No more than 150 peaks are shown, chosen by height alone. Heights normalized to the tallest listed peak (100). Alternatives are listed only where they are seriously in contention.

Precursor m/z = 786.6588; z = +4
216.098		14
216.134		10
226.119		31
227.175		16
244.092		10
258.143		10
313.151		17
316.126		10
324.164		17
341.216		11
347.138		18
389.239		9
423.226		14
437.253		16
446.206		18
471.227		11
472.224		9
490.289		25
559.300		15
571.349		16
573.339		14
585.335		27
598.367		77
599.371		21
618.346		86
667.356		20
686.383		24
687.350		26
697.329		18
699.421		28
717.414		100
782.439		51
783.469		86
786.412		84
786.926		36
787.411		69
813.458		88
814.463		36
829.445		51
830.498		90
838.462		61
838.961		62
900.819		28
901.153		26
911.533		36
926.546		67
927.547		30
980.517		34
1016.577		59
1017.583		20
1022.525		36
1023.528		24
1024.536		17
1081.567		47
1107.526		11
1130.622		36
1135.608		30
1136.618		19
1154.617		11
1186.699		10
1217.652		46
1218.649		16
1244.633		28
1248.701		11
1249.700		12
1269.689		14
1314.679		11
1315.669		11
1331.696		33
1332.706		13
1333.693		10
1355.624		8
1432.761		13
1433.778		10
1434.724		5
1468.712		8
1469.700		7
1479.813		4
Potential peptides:
1. SNNETLPDRQAELPGAYTFKQPLSLTPR (confidence 0.90)
Modifications: none; Monoisotopic mass: 3142.6047 Da; Intensity explained: 14%; Bonds covered: 7 of 27; From protein: NEDD4-binding protein 2-like 2 (N4bp2, F8VQG7); Residues: 1140-1167; Residues the ladder does not order: S1-N3, E4-E12, P14-T18, F19-K20, P22-L23, S24-R28
Explained peaks: 316.13 (b3) | 573.34 (y5) | 585.34 (y10-NH3^2+) | 783.47 (y7) | 838.46 (y15^2+) | 838.96 (y15^2+ isotope) | 911.53 (y8) | 1186.70 (y10) | 1355.62 (b12) | 1468.71 (b13)
Probably mixed in: LLSKEPNPPIDEVINTPGVVAR, 3+, precursor 786.77. Ions: 227.18 (b2) | 571.35 (b5) | 598.37 (y6) | 699.42 (y7) | 782.44 (b7) | 813.46 (y8) | 926.55 (y9) | 1269.69 (y12) | 1479.81 (y14)

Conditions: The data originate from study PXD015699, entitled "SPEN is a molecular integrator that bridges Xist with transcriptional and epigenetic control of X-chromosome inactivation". Sample species: Mus musculus. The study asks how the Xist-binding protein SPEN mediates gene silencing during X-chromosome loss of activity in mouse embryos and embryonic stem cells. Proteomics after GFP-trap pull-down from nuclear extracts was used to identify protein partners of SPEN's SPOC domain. The sample: material: nuclear extract; extract: GFP-trap immunoprecipitate. Proteolytic enzyme: trypsin. Which instrument and fragmentation? Q Exactive HF-X and HCD.